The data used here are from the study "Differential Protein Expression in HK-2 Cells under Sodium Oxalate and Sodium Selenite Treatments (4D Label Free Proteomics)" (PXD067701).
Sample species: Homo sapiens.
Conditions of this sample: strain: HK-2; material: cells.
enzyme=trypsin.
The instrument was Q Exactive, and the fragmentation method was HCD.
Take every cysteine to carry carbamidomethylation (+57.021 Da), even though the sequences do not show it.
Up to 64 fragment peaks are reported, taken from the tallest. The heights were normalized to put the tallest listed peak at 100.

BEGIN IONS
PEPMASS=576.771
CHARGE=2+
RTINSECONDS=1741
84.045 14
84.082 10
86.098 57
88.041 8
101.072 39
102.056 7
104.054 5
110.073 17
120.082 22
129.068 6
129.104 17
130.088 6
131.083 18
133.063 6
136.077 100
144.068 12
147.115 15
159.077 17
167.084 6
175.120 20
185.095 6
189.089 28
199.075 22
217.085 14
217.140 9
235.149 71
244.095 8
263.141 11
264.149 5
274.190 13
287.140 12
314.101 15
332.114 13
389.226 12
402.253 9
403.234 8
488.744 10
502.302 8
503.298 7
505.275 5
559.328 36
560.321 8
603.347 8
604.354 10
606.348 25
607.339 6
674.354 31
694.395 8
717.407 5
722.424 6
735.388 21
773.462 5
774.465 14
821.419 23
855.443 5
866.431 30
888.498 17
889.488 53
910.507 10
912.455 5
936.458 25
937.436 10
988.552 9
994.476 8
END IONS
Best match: DTDFDGVEVR
Conf.: 0.99
Other contenders: none found
Share of listed intensity explained: 29%; Bond coverage: 8 of 9; Taxon: Homo sapiens; Specificity: one end was not made by the enzyme
Peak identities: 84.045: E-H2O immonium | 88.041: a1 | 102.056: E immonium | 120.082: F immonium | 175.120: y1 | 189.089: a2 | 199.075: b2-H2O | 217.085: b2 | 274.190: y2 | 314.101: b3-H2O | 332.114: b3 | 403.234: y3 | 502.302: y4 | 559.328: y5 | 674.354: y6 | 821.419: y7 | 936.458: y8